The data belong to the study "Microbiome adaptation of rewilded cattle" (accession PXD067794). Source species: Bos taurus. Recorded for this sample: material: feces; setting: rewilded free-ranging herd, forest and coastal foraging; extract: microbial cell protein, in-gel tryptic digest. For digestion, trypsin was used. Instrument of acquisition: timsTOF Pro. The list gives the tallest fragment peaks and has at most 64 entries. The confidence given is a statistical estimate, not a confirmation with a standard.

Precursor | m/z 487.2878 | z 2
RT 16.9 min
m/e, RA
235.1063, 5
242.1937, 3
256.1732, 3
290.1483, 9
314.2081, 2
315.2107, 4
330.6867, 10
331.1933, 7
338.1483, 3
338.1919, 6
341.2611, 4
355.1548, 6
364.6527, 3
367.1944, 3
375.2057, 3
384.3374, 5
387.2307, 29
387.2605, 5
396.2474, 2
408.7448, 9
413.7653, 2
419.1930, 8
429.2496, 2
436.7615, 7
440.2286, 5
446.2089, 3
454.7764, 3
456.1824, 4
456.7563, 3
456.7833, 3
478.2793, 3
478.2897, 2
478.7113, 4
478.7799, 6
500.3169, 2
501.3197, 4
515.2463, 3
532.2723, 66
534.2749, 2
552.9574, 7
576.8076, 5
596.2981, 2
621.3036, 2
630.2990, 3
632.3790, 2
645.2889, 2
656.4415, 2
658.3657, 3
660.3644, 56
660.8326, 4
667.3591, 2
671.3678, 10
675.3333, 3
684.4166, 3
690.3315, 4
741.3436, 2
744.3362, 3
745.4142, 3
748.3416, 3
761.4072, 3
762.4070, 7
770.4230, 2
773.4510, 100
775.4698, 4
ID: TVLKLEDR
P(correct): 0.98
Intensity explained: 61%
Bond coverage: 6 of 7
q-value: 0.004
Peak assignments:
290.1483,y2
314.2081,b3
330.6867,y5++
387.2307,y6++
419.1930,y3
436.7615,y7++
478.2793,parent-H2O++
478.7799,parent-NH3++
515.2463,y4-NH3
532.2723,y4
660.3644,y5
684.4166,b6
773.4510,y6